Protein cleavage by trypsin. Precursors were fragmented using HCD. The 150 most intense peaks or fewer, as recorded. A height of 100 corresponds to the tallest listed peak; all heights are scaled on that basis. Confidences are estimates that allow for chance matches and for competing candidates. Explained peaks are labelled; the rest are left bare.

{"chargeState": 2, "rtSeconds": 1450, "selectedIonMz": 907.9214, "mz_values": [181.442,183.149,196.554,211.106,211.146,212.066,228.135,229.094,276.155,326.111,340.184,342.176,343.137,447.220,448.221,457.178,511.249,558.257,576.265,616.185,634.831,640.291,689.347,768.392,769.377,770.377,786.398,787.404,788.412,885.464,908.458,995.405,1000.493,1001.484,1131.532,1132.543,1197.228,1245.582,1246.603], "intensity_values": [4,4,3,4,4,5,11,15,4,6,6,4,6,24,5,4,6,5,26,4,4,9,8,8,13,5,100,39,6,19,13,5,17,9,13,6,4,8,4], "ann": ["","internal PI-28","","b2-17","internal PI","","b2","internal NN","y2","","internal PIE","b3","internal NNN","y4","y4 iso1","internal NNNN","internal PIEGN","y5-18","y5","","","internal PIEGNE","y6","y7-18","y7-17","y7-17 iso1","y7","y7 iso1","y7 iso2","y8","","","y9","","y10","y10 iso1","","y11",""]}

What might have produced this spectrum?
INNNNNMDVPIEGNEK (99%)

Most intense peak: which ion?
The peak at m/z 786.398 comes from y7, that is, the last 7 residues (PIEGNEK), charge 1+.

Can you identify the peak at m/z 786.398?
The peak at m/z 786.398 belongs to y7, i.e. the last 7 residues (PIEGNEK), charge 1+.